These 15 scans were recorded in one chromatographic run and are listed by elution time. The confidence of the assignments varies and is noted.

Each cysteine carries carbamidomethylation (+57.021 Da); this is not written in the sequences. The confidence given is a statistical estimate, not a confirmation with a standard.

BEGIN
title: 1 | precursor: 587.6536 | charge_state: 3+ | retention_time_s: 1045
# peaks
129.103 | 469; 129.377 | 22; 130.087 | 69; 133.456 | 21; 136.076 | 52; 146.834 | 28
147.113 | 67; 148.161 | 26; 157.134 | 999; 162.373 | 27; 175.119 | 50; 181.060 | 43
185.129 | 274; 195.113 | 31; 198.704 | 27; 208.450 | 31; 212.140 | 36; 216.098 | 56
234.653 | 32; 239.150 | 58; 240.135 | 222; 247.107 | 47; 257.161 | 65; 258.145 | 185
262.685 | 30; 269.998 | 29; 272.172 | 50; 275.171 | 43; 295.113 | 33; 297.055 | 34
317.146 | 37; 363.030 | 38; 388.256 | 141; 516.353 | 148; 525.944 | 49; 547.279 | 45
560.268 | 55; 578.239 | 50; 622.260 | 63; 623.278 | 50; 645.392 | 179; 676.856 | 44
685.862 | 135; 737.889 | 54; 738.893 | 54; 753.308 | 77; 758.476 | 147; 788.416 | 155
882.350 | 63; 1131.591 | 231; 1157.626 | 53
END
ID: AITSQKDEEIEKLQK selected as M+1
ID confidence: 99%
PTMs: none
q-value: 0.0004
Interpreted peaks:
m/z 129.103: y1-H2O
m/z 130.087: y1-NH3
m/z 147.113: y1
m/z 157.134: a2
m/z 185.129: b2
m/z 216.098: internal SQ
m/z 257.161: y2-H2O
m/z 258.145: y2-NH3
m/z 275.171: y2
m/z 317.146: internal TSQ
m/z 388.256: y3
m/z 516.353: y4
m/z 525.944: y13 3+
m/z 645.392: y5
m/z 685.862: y11-NH3 2+
m/z 737.889: y12 2+
m/z 758.476: y6
m/z 788.416: y13 2+
m/z 1131.591: y9

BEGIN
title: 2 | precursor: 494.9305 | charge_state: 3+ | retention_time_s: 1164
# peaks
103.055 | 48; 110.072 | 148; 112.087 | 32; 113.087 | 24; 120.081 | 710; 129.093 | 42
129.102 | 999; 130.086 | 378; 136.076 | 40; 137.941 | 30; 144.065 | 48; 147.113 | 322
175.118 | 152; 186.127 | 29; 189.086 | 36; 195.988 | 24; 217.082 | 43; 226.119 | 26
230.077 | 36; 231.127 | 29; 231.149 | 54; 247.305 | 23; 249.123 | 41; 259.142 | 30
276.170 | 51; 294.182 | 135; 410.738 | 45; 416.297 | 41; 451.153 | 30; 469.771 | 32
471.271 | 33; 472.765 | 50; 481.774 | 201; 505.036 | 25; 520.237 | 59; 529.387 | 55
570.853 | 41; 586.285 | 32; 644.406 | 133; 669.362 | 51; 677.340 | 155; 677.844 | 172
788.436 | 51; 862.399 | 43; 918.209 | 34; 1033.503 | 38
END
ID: KFEDVRNTPTFK selected as M+1
ID confidence: 85%
Close rivals: other (confidence 15%)
PTMs: none
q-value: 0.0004
Interpreted peaks:
m/z 112.087: imm R-NH3
m/z 120.081: imm F
m/z 129.102: y1-H2O
m/z 130.086: y1-NH3
m/z 147.113: y1
m/z 249.123: internal TF
m/z 259.142: b2-NH3
m/z 276.170: b2
m/z 294.182: y2
m/z 472.765: y8-H2O 2+
m/z 481.774: y8 2+
m/z 520.237: b4
m/z 586.285: b10-NH3 2+
m/z 677.340: y11 2+
m/z 677.844: y11 2+ isotope

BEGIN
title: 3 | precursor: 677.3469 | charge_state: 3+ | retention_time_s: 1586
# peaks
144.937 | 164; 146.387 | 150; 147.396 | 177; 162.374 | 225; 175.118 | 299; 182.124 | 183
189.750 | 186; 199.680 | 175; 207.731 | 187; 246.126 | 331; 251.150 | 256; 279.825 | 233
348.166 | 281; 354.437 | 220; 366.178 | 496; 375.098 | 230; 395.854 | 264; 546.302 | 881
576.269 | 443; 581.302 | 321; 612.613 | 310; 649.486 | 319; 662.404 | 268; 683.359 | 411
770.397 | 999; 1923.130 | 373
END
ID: EVHLDKNYFLSHAQTAR selected as M+1
ID confidence: 90%
PTMs: none
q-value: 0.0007
Interpreted peaks:
m/z 175.118: y1
m/z 251.150: internal HL
m/z 348.166: b3-H2O
m/z 366.178: b3
m/z 546.302: y5
m/z 576.269: b5-H2O
m/z 683.359: y6
m/z 770.397: y7

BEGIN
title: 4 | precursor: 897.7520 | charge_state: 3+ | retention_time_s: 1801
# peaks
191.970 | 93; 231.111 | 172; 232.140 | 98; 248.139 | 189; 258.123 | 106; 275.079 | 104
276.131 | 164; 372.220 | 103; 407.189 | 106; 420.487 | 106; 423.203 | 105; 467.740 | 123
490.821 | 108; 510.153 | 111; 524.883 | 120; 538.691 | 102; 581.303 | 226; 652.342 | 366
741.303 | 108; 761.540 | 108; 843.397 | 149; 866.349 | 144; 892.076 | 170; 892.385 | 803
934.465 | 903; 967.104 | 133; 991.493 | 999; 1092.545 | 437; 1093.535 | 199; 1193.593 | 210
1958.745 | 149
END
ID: QFFCNWKDKDQTTGPGQAYSVGR selected as M+1
ID confidence: 90%
PTMs: only the fixed ones
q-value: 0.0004
Interpreted peaks:
m/z 232.140: y2
m/z 248.139: a2
m/z 258.123: b2-H2O
m/z 275.079: internal CN
m/z 276.131: b2
m/z 423.203: b3
m/z 467.740: y9 2+
m/z 581.303: y5
m/z 652.342: y6
m/z 934.465: y9
m/z 991.493: y10
m/z 1092.545: y11
m/z 1193.593: y12

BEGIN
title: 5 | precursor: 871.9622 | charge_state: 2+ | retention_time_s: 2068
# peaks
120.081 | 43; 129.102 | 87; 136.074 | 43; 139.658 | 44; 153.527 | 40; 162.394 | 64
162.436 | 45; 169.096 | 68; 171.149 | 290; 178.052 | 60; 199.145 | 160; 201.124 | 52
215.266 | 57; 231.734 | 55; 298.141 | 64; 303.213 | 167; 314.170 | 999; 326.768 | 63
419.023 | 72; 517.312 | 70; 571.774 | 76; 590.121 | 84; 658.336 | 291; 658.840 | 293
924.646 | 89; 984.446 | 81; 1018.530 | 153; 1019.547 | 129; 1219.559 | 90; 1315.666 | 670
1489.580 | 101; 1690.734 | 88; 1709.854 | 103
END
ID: VVDLPAECELVVDRK selected as M+1
ID confidence: 90%
PTMs: only the fixed ones
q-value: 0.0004
Interpreted peaks:
m/z 129.102: y1-H2O
m/z 169.096: internal PA
m/z 171.149: a2
m/z 199.145: b2
m/z 298.141: internal PAE
m/z 303.213: y2
m/z 314.170: b3
m/z 517.312: y4
m/z 658.336: y11 2+
m/z 658.840: y11 2+ isotope
m/z 1018.530: y8
m/z 1315.666: y11

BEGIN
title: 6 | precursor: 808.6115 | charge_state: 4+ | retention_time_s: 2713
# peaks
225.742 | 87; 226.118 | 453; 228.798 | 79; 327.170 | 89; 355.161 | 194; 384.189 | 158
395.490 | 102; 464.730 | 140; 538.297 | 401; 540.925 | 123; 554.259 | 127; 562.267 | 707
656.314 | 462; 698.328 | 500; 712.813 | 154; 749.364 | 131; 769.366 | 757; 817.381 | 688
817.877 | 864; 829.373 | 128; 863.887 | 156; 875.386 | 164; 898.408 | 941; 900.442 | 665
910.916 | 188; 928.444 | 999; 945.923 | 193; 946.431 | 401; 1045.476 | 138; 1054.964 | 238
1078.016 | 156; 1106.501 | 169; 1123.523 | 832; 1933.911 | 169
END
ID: AFMDRHGIPTANWCSFTDPQEACSYIR selected as M+1
ID confidence: 90%
PTMs: only the fixed ones
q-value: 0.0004
Interpreted peaks:
m/z 226.118: internal PQ
m/z 355.161: internal PQE
m/z 384.189: internal PTAN
m/z 464.730: b8 2+
m/z 538.297: y4
m/z 562.267: y9 2+
m/z 656.314: b12 2+
m/z 698.328: y5
m/z 749.364: b13 2+
m/z 769.366: y6
m/z 829.373: b14 2+
m/z 863.887: b15-H2O 2+
m/z 898.408: y7
m/z 928.444: b8
m/z 946.431: b16 2+
m/z 1106.501: y9-NH3
m/z 1123.523: y9

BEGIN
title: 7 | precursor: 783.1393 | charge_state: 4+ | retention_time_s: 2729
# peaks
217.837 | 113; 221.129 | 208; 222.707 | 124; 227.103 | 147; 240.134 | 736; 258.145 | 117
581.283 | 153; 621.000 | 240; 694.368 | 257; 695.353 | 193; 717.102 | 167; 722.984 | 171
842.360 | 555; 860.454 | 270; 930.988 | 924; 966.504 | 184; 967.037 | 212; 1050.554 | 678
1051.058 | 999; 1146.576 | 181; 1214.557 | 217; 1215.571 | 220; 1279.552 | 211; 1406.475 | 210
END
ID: GSIFTDCTFPAAPESLGFKELGPNTSKTR selected as M+1
ID confidence: 60%
Close rivals: other (confidence 40%)
Interpreted peaks:
m/z 227.103: internal PE
m/z 240.134: b3-H2O
m/z 258.145: b3
m/z 621.000: y17 3+
m/z 860.454: y8
m/z 930.988: y17 2+
m/z 966.504: y18 2+
m/z 1050.554: y20 2+
m/z 1051.058: y20 2+ isotope

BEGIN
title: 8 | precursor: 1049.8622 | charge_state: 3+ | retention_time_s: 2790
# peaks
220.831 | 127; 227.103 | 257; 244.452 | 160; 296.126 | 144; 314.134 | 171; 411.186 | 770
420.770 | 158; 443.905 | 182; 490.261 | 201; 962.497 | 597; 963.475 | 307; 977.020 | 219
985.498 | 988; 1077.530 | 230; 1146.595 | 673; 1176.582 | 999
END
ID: KLTAPGACFMVPPTDPESVALSNSLASQQK selected as M+3
ID confidence: 60%
Close rivals: other (confidence 40%)
Interpreted peaks:
m/z 227.103: internal PE
m/z 296.126: internal PTD-H2O
m/z 314.134: internal PTD
m/z 411.186: internal PPTD
m/z 490.261: y4
m/z 962.497: y9
m/z 1077.530: b10
m/z 1146.595: y11
m/z 1176.582: b11

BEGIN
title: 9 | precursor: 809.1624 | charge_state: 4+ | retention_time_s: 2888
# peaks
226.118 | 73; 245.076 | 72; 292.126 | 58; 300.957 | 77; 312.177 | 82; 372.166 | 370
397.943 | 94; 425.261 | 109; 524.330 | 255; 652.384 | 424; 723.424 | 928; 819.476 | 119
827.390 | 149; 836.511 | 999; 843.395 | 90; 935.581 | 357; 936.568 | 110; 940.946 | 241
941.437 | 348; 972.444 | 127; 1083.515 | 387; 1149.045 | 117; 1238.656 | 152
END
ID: AHYQTELETQGHGTVLDIDGMVIAQVLHR selected as M+2
ID confidence: 90%
PTMs: none
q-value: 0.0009
Interpreted peaks:
m/z 312.177: y2
m/z 372.166: b3
m/z 425.261: y3
m/z 524.330: y4
m/z 652.384: y5
m/z 723.424: y6
m/z 819.476: y7-NH3
m/z 836.511: y7
m/z 843.395: b7
m/z 935.581: y8
m/z 940.946: b17 2+
m/z 972.444: b8
m/z 1083.515: b20 2+
m/z 1149.045: b21 2+
m/z 1238.656: y11

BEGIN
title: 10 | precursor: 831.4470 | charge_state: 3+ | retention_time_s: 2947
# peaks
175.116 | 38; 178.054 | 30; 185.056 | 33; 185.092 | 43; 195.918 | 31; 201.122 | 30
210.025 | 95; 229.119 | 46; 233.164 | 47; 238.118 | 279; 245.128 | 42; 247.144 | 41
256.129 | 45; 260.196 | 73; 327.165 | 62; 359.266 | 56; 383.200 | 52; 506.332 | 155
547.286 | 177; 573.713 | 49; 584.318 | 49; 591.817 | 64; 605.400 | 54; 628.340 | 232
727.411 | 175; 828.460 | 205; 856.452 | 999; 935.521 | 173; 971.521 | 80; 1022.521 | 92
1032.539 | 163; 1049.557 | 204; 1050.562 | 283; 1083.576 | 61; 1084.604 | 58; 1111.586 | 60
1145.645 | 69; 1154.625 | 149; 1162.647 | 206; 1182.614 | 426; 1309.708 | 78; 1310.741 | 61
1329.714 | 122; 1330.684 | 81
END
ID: ATRAVEVEPSAAFLNTNDVFVLK selected as M+1
ID confidence: 99%
PTMs: none
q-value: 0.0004
Interpreted peaks:
m/z 185.092: internal PS
m/z 201.122: internal VE-CO
m/z 229.119: internal VE
m/z 238.118: internal PSA-H2O
m/z 247.144: internal VF
m/z 256.129: internal PSA
m/z 260.196: y2
m/z 327.165: internal PSAA
m/z 359.266: y3
m/z 383.200: b4-NH3
m/z 506.332: y4
m/z 547.286: b11-H2O 2+
m/z 591.817: b12 2+
m/z 605.400: y5
m/z 628.340: b6
m/z 727.411: b7
m/z 828.460: a8
m/z 856.452: b8
m/z 935.521: y8
m/z 1022.521: b10-H2O
m/z 1032.539: y9-NH3
m/z 1049.557: y9
m/z 1050.562: y9 isotope
m/z 1083.576: a11
m/z 1111.586: b11
m/z 1162.647: y10
m/z 1182.614: b12
m/z 1309.708: y11

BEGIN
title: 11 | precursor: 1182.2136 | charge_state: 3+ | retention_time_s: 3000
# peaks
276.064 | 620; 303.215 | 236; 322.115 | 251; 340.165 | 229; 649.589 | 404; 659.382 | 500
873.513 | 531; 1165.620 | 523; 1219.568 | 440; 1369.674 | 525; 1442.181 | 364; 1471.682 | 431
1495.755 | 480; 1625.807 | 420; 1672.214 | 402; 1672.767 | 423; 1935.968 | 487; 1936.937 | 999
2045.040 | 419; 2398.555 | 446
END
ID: TVCDWSGWIDSHYPTIETGGDYETIENIRK selected as M+2
ID confidence: 60%
Close rivals: other (confidence 40%)
Interpreted peaks:
m/z 303.215: y2
m/z 659.382: y5
m/z 873.513: y7
m/z 1165.620: y9
m/z 1219.568: y21 2+
m/z 1495.755: y13
m/z 1935.968: y17

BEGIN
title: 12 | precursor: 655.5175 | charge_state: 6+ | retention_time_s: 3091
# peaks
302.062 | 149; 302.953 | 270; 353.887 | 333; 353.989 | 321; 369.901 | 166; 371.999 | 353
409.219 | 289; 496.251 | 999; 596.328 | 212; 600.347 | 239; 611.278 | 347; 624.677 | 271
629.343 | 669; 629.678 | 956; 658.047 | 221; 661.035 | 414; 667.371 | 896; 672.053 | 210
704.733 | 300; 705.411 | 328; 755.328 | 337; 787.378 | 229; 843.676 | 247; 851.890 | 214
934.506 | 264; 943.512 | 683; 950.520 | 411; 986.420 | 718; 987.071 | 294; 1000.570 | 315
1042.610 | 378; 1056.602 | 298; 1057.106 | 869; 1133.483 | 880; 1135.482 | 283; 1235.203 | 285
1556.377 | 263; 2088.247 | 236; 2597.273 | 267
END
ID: VPAHAVITRPETRGDVVSILLELQAKFGSSGSDSSFR selected as M+1
ID confidence: 90%
PTMs: none
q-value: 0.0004
Interpreted peaks:
m/z 409.219: y3
m/z 496.251: y4
m/z 611.278: y5
m/z 629.343: b18 3+
m/z 629.678: b18 3+ isotope
m/z 704.733: b20 3+
m/z 755.328: y7
m/z 787.378: y15 2+
m/z 851.890: y16 2+
m/z 934.506: b18-H2O 2+
m/z 943.512: b18 2+
m/z 986.420: y10
m/z 1042.610: b10
m/z 1056.602: b20 2+
m/z 1057.106: b20 2+ isotope
m/z 1133.483: y11

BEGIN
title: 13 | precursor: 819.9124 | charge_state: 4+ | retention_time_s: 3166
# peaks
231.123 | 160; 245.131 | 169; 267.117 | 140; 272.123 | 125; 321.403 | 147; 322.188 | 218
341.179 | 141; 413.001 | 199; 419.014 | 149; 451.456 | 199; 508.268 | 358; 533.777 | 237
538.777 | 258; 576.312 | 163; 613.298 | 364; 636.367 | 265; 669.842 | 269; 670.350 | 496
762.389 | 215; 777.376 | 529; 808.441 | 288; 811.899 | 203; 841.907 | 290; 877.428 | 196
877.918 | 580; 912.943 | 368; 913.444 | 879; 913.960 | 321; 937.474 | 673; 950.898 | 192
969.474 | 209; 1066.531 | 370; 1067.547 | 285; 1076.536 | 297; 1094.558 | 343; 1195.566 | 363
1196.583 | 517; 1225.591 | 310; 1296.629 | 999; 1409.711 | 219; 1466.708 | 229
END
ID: VSKHPDESTLMLIAAESGLTEEETAKWFR selected as M+1
ID confidence: 99%
PTMs: none
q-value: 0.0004
Interpreted peaks:
m/z 245.131: internal LM
m/z 272.123: internal AAE
m/z 322.188: y2
m/z 508.268: y3
m/z 533.777: y8 2+
m/z 538.777: b10-H2O 2+
m/z 613.298: b11 2+
m/z 636.367: y4
m/z 669.842: b12 2+
m/z 670.350: b12 2+ isotope
m/z 777.376: y13 2+
m/z 808.441: y6
m/z 841.907: y14 2+
m/z 877.428: y15 2+
m/z 912.943: y16 2+
m/z 913.444: y16 2+ isotope
m/z 937.474: y7
m/z 969.474: y17 2+
m/z 1066.531: y8
m/z 1076.536: b10-H2O
m/z 1094.558: b10
m/z 1195.566: y9
m/z 1225.591: b11
m/z 1296.629: y10
m/z 1409.711: y11
m/z 1466.708: y12

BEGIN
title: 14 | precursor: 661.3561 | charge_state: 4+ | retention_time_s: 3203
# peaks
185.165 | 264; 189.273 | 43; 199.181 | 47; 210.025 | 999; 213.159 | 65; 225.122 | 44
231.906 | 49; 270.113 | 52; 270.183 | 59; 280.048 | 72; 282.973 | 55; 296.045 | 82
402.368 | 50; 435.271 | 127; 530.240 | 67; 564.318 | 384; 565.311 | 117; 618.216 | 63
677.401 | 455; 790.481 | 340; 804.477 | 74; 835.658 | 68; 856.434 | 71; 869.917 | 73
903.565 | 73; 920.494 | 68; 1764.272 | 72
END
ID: IVGAWDSEKHISQGTEILIEFIR selected as M+1
ID confidence: 90%
PTMs: none
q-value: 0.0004
Interpreted peaks:
m/z 185.165: a2
m/z 213.159: b2
m/z 270.183: b3
m/z 435.271: y3
m/z 564.318: y4
m/z 677.401: y5
m/z 790.481: y6
m/z 869.917: b16 2+
m/z 903.565: y7

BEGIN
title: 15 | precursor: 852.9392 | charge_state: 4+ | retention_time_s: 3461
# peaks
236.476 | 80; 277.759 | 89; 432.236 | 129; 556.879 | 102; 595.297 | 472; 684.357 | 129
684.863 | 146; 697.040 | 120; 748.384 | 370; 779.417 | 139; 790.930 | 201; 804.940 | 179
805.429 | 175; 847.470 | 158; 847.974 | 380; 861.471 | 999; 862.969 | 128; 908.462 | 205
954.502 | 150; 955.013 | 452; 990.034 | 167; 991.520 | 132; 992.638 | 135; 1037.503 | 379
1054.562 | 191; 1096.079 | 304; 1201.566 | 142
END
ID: RIPQTLSRGWGDQLIWAQTYEEALYWAR selected as M+1
ID confidence: 90%
PTMs: none
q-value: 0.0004
Interpreted peaks:
m/z 432.236: y3
m/z 595.297: y4
m/z 684.357: b12 2+
m/z 684.863: b12 2+ isotope
m/z 748.384: b13 2+
m/z 779.417: y6
m/z 804.940: b14 2+
m/z 861.471: b15 2+
m/z 908.462: y7
m/z 954.502: b16 2+
m/z 990.034: b17 2+
m/z 1037.503: y8
m/z 1096.079: b19-NH3 2+

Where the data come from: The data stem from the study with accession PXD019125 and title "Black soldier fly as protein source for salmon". The analysed material came from Salmo salar. Skin mucus soluble protein (20 µg in PBS, pH 8 with ammonium bicarbonate) digested with trypsin overnight; nanoLC (Ultimate 3000) coupled to Q Exactive LC-MS/MS; MaxQuant label-free (MaxLFQ) quantification against salmon proteome. Sample conditions: material: skin mucus; time: 7 weeks of feeding. The protease used was trypsin. MS2 spectra: HCD, acquired on Q Exactive.